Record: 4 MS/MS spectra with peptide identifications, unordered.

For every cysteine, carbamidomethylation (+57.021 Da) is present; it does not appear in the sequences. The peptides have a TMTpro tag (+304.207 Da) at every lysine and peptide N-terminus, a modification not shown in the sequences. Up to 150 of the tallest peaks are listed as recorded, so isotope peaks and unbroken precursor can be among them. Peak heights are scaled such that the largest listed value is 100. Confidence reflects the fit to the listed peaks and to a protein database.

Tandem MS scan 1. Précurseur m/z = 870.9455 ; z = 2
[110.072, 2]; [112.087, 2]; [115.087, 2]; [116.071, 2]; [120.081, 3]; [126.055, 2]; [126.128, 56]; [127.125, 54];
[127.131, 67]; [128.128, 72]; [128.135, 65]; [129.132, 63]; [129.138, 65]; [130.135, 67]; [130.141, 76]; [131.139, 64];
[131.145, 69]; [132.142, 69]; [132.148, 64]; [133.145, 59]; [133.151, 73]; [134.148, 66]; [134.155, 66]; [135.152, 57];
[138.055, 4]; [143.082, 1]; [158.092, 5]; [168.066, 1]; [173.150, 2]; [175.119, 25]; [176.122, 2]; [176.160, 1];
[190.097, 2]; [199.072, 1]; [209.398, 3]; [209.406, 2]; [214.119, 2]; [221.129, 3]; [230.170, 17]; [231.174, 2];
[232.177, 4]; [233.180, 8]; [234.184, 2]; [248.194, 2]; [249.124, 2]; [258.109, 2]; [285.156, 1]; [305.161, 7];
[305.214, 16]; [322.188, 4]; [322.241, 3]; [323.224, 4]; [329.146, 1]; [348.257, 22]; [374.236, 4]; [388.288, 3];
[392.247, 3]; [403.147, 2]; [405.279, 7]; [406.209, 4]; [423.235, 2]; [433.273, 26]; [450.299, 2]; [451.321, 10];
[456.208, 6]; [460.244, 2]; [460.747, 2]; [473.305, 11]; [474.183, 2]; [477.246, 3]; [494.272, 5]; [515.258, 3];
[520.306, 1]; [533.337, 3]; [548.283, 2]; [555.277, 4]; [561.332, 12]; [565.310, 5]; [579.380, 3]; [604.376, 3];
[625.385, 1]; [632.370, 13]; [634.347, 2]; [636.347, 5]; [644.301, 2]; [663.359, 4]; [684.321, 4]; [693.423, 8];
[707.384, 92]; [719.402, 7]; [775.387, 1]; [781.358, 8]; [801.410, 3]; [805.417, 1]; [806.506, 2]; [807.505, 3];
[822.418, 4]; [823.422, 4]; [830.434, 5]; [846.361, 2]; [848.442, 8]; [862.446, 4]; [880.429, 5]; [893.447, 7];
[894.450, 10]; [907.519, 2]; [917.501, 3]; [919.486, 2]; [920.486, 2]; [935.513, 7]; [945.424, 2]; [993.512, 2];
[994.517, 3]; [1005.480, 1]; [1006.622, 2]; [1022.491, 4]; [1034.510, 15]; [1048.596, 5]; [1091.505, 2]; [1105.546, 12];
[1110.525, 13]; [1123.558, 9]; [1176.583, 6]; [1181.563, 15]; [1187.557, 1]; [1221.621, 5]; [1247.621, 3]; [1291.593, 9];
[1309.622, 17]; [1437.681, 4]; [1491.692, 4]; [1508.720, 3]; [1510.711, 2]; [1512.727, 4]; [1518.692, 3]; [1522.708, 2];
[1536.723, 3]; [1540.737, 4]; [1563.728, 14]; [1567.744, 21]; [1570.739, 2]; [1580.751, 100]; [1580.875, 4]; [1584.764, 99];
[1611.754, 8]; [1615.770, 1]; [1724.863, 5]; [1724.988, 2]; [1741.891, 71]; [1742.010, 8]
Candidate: QQASEADAAAATFR
Estimated confidence: 99%
Intensity explained: 70%; Bond coverage: 13 of 13; Protein match: Galactose-1-phosphate uridylyltransferase (GALT, P07902); Location: 12-25; Protein's organism: Homo sapiens
Peaks accounted for: y7 (707.384), reporter ion (130.141), reporter ion (133.151), reporter ion (128.128), reporter ion (131.145), reporter ion (132.142), reporter ion (130.135), reporter ion (127.131), reporter ion (134.155), reporter ion (134.148), reporter ion (129.138), reporter ion (128.135), reporter ion (131.139), reporter ion (132.148), reporter ion (129.132), reporter ion (133.145), reporter ion (135.152), reporter ion (126.128), reporter ion (127.125), b1 (433.273), y1 (175.119), intact tag (305.214), b7 (1034.510), b3 (632.370), b2 (561.332), b8 (1105.546), y13-NH3 (1291.593), b5 (848.442), b4 (719.402), y9 (893.447), a1 (405.279), y2-NH3 (305.161), b9 (1176.583), y4 (494.272), b5-H2O (830.434), y5 (565.310), y6 (636.347), y1-NH3 (158.092), y3-NH3 (406.209), y8 iso1 (823.422), y10 (1022.491), y8 (822.418), y2 (322.188), a2 (533.337), b10 (1247.621), immonium F (120.081), a3 (604.376), y4-NH3 (477.246), y1 iso1 (176.122), y11-H2O (1091.505), internal SEAD (403.147), immonium R-NH3 (112.087), y3 (423.235), internal ADA (258.109), internal AAA (214.119), y5-NH3 (548.283), b6 (919.486), internal ADAA (329.146), internal AAAA (285.156)

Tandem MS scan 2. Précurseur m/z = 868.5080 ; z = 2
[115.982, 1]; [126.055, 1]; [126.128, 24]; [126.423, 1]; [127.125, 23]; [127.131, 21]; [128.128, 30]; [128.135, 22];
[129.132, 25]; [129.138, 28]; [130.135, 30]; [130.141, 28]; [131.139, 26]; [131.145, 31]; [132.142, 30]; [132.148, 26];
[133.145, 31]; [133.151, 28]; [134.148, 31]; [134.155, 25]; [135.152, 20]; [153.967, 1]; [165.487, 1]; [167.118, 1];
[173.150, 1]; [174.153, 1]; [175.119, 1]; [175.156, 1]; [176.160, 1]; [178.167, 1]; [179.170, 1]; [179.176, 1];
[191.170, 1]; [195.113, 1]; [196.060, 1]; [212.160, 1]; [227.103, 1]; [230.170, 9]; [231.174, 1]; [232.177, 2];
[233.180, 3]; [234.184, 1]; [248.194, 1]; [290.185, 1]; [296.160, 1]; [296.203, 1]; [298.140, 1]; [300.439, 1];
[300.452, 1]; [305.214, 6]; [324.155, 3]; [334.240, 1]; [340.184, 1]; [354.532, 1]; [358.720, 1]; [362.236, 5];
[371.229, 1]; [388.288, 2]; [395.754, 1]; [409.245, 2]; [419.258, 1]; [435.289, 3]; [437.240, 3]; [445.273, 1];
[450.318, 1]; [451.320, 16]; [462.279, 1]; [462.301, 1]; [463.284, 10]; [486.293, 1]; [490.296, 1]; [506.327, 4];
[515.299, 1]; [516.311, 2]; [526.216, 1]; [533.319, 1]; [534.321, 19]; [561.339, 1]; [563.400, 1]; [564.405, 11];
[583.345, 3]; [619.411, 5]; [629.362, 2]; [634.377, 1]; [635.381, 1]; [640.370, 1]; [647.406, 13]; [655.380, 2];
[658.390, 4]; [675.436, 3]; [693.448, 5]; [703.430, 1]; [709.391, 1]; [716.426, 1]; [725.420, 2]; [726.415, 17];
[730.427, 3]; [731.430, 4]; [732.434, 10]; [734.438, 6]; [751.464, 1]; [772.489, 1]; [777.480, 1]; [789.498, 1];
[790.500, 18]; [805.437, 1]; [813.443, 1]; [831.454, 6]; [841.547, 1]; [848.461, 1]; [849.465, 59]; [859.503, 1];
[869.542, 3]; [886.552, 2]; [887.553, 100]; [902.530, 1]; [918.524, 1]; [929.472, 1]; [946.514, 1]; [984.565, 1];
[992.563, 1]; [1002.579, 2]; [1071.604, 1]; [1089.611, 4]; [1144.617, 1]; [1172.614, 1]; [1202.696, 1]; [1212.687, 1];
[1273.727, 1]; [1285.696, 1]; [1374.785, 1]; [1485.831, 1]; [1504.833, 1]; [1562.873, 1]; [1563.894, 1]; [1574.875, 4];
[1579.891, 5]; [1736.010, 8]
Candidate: GTAISDPPELK
Estimated confidence: 99%
Intensity explained: 88%; Bond coverage: 10 of 10; Protein match: Nebulette (NEBL, O76041); Location: 695-705; Protein's organism: Homo sapiens
Peaks accounted for: y5 (887.553), b6 (849.465), reporter ion (133.145), reporter ion (134.148), reporter ion (131.145), reporter ion (130.135), reporter ion (128.128), reporter ion (132.142), reporter ion (129.138), reporter ion (130.141), reporter ion (133.151), reporter ion (131.139), reporter ion (132.148), reporter ion (129.132), reporter ion (134.155), reporter ion (126.128), reporter ion (127.125), reporter ion (128.135), reporter ion (127.131), reporter ion (135.152), b3 (534.321), y4 (790.500), y1 (451.320), b4 (647.406), y2 (564.405), b2 (463.284), prec (1736.010), b5 (734.438), b6-H2O (831.454), intact tag (305.214), b1 (362.236), y3 (693.448), a4 (619.411), a3 (506.327), y7 (1089.611), internal PPEL (437.240), internal PPE (324.155), y3-H2O (675.436), a2 (435.289), y6 (1002.579), b3-H2O (516.311), b9 (1172.614), internal PP (195.113), internal PEL (340.184), internal PE (227.103), b7 (946.514), b5-H2O (716.426), b10 (1285.696), b2-H2O (445.273), a1 (334.240), y9 (1273.727), y8 (1202.696), prec-H2O^2+ (859.503), y4-H2O (772.489), a9 (1144.617), internal PP-CO (167.118), y6-H2O (984.565), y7-H2O (1071.604), a7 (918.524), y10 (1374.785)

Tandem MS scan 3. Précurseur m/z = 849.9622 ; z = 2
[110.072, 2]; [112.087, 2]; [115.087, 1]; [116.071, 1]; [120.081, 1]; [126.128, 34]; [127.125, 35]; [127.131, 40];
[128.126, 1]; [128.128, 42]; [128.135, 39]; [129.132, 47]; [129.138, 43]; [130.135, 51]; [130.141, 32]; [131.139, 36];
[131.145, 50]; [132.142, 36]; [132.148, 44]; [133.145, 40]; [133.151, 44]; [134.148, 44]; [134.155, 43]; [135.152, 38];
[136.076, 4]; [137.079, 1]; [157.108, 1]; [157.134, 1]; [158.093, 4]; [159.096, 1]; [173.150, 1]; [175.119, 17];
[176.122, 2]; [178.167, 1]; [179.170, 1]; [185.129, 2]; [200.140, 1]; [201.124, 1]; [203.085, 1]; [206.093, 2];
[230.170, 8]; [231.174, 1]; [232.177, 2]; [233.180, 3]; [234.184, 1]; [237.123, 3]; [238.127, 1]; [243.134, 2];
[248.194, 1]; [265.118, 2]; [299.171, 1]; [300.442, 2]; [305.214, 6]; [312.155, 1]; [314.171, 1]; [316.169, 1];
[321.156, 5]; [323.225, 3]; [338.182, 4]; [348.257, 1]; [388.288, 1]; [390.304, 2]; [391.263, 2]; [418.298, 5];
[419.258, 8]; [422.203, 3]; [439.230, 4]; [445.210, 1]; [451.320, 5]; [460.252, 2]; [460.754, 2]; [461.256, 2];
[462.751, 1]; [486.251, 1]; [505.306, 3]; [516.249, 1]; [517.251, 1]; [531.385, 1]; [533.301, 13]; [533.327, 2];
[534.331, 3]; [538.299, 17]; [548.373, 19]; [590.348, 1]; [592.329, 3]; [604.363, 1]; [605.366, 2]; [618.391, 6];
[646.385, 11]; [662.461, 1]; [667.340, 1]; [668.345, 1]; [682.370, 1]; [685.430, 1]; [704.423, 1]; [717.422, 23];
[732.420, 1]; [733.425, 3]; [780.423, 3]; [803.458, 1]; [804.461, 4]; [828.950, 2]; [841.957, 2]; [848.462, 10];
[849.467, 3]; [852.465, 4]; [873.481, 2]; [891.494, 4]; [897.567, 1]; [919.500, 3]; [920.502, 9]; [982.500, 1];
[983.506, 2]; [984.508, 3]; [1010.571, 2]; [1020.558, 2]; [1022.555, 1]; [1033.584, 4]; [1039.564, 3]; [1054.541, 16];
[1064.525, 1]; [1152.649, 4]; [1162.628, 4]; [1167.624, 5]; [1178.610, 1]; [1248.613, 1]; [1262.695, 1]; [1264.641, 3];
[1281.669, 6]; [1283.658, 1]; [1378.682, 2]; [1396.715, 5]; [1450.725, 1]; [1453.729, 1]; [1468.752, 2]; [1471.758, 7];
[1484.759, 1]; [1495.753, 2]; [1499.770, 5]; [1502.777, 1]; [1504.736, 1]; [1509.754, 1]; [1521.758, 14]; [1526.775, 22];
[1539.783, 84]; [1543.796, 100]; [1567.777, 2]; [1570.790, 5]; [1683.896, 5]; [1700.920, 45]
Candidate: NNIAMALEVTYR
Estimated confidence: 99%
Intensity explained: 63%; Bond coverage: 10 of 11; Protein match: ATP synthase peripheral stalk subunit b, mitochondrial (ATP5PB, P24539); Location: 172-183; Protein's organism: Homo sapiens
Peaks accounted for: reporter ion (130.135), reporter ion (131.145), reporter ion (129.132), reporter ion (134.148), reporter ion (132.148), reporter ion (133.151), reporter ion (129.138), reporter ion (134.155), reporter ion (128.128), reporter ion (127.131), reporter ion (133.145), reporter ion (128.135), reporter ion (135.152), reporter ion (131.139), reporter ion (132.142), reporter ion (127.125), reporter ion (126.128), reporter ion (130.141), b4 (717.422), y1 (175.119), y4 (538.299), b2 (533.301), b3 (646.385), b1 (419.258), intact tag (305.214), a3 (618.391), y2-NH3 (321.156), y2 (338.182), y3 (439.230), immonium Y (136.076), y1-NH3 (158.093), y6 (780.423), y3-NH3 (422.203), a2 (505.306), b6 (919.500), y1 iso1 (176.122), immonium R-NH3 (112.087), a1 (391.263), internal ALE (314.171), internal MALE (445.210), y5 (667.340), y8 (982.500), internal IAM (316.169), internal NIA (299.171), reporter ion (128.126), y1-H2O (157.108), immonium Y iso1 (137.079), y1-NH3 iso1 (159.096)

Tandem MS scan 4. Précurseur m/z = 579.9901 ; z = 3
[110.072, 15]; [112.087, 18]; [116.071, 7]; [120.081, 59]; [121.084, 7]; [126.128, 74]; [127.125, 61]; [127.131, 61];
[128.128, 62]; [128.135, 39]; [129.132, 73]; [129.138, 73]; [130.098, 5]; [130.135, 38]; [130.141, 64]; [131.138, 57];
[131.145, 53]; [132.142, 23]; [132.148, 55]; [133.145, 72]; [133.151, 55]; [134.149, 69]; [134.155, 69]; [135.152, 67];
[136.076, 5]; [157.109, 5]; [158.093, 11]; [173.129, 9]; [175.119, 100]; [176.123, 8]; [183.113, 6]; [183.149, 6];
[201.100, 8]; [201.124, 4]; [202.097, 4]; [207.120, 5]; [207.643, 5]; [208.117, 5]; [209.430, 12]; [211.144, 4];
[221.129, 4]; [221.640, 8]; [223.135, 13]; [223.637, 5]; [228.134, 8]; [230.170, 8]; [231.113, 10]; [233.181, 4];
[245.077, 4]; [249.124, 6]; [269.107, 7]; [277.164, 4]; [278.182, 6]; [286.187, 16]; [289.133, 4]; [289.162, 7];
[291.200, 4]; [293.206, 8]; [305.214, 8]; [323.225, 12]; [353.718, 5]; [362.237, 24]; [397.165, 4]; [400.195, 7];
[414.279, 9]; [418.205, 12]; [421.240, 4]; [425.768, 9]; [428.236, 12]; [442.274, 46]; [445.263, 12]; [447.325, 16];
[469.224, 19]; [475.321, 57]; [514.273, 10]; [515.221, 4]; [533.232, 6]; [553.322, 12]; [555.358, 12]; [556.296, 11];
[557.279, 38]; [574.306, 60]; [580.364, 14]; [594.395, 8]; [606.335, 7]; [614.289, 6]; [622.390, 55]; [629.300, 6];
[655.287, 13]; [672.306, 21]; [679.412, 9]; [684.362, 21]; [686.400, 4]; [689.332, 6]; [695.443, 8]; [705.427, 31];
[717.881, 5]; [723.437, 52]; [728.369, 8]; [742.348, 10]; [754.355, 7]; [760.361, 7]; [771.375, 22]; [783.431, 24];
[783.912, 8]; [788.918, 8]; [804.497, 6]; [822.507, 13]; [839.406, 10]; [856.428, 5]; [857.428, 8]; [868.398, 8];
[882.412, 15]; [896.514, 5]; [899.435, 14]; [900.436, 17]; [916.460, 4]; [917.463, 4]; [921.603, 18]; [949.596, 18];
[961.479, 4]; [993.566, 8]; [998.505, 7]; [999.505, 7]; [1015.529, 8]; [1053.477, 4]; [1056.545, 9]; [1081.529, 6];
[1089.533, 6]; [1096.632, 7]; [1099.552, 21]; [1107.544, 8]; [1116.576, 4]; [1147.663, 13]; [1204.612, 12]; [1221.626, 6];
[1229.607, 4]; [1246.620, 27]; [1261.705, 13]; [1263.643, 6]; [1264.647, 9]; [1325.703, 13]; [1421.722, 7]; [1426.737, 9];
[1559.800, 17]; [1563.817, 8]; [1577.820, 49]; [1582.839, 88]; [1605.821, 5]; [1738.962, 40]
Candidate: GIFTVQVDENRR
Estimated confidence: 99%
Intensity explained: 68%; Bond coverage: 9 of 11; Protein match: Laminin subunit alpha-2 (LAMA2, P24043); Location: 2633-2644; Protein's organism: Homo sapiens
Peaks accounted for: y1 (175.119), reporter ion (126.128), reporter ion (129.132), reporter ion (129.138), reporter ion (133.145), reporter ion (134.149), reporter ion (134.155), reporter ion (135.152), reporter ion (130.141), reporter ion (128.128), reporter ion (127.125), reporter ion (127.131), y4 (574.306), immonium F (120.081), reporter ion (131.138), b2 (475.321), reporter ion (133.151), b3 (622.390), reporter ion (132.148), reporter ion (131.145), b4 (723.437), reporter ion (128.135), y4-NH3 (557.279), reporter ion (130.135), b4-H2O (705.427), y10-NH3 (1246.620), b1 (362.237), reporter ion (132.142), y6-NH3 (771.375), y9-NH3 (1099.552), y5-NH3 (672.306), immonium R-NH3 (112.087), a2 (447.325), y7-NH3 (899.435), b5 (822.507), y3^2+ (223.135), y3 (445.263), y3-NH3 (428.236), y1-NH3 (158.093), y4-H2O (556.296), internal FT-H2O (231.113), internal TV-CO (173.129), y10 iso1 (1264.647), y1 iso1 (176.123), internal VQ (228.134), a4 (695.443), a3 (594.395), y8 (1015.529), intact tag (305.214), y8-NH3 iso1 (999.505), immonium F iso1 (121.084), y8-NH3 (998.505), internal ENR (400.195), internal TV-H2O (183.113), b5-H2O (804.497), y5 (689.332), internal FT (249.124), y10 (1263.643), y3^2+ iso1 (223.637), y1-H2O (157.109), internal TV (201.124), internal DE (245.077), internal DENR (515.221), internal FT-CO (221.129), y7 iso1 (917.463), y7 (916.460), y9 (1116.576)

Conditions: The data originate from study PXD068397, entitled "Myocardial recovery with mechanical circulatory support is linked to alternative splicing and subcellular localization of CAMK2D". The material is from Homo sapiens. Protein digestion was performed with trypsin. Mass spectrometer: Q Exactive HF-X. Peaks come from MaxQuant's processed lists, in which most multiply charged fragments are given as 1+.